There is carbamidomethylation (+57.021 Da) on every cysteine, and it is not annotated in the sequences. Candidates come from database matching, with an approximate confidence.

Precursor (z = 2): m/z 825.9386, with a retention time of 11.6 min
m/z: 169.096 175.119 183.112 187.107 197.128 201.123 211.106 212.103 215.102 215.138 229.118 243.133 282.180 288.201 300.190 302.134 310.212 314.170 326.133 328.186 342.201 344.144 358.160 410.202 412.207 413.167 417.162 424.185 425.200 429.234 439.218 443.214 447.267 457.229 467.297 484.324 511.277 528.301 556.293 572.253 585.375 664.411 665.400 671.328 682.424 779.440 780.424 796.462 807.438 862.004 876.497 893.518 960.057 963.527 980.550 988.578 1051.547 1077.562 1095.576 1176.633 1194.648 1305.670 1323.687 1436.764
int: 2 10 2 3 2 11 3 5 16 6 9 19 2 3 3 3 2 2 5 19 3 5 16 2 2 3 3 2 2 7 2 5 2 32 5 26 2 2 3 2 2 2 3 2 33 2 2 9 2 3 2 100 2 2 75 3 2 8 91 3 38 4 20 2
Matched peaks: 175.12 = y1+, 288.20 = y2+, 484.32 = y4+, 585.38 = y5+, 682.42 = y6+, 796.46 = y7+, 893.52 = y8+, 447.27 = y8++, 980.55 = y9+, 1095.58 = y10+, 1194.65 = y11+, 1323.69 = y12+, 1436.76 = y13+, 215.10 = b2+, 328.19 = b3+, 457.23 = b4+, 556.29 = b5+, 671.33 = b6+, 467.30 = y4-NH3+, 664.41 = y6-H2O+, 665.40 = y6-NH3+, 779.44 = y7-NH3+, 876.50 = y8-NH3+, 963.53 = y9-NH3+, 1077.56 = y10-H2O+, 1176.63 = y11-H2O+, 1305.67 = y12-H2O+, 439.22 = b4-H2O+, 187.11 = a2+, 300.19 = a3+, 429.23 = a4+, 528.30 = a5+, 197.13 = internal-PV, 201.12 = internal-DI-CO, 212.10 = internal-PN, 215.14 = internal-IE-CO, 229.12 = internal-DI, 243.13 = internal-IE, 302.13 = internal-VDS, 310.21 = internal-PVL, 326.13 = internal-EVD-H2O, 342.20 = internal-IEV, 344.14 = internal-EVD, 358.16 = internal-DIE, 410.20 = internal-PNPT
Best hit: VDIEVDSPNPTPVLR - secure
Precursor mass error: +0.1 ppm; Cleavages seen: 12 of 14; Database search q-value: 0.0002

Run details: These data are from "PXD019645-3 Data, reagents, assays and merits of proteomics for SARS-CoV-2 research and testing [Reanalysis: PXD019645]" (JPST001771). Recorded for this sample: material: cells. The sample was digested using trypsin. Acquired on Orbitrap Fusion Lumos.